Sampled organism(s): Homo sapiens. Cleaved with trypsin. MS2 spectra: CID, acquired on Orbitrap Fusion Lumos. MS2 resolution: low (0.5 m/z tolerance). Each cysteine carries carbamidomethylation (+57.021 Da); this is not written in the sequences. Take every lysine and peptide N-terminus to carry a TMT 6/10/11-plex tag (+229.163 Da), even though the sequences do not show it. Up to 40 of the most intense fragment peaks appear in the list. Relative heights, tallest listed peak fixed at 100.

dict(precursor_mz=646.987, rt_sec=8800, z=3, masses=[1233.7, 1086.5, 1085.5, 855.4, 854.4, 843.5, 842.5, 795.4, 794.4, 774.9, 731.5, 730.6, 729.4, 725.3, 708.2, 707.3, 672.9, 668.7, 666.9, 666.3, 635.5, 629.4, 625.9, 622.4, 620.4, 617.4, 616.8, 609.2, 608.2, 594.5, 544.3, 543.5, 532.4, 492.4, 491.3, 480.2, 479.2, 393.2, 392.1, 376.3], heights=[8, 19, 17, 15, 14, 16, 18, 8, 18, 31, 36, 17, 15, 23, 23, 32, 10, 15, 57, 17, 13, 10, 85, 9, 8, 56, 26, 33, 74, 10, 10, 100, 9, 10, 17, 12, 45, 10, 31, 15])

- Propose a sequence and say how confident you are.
  * LQEELNEFVESGCR (prob. 99%)

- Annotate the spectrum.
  {"y3": 392.1, "y3 13C": 393.2, "y4": 479.2, "y4 13C": 480.2, "b7++": 543.5, "y5": 608.2, "y5 13C": 609.2, "b8++": 616.8, "b9++": 666.3, "y6": 707.3, "b4": 729.4, "b11++": 774.9, "b5": 842.5, "y7": 854.4, "b7": 1085.5}

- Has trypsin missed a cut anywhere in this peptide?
  No missed sites.

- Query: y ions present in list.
  y3, y4, y5, y6 and y7.

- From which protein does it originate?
  U11/U12 small nuclear ribonucleoprotein 48 kDa protein (SNRNP48, Q6IEG0), residues 14 to 27.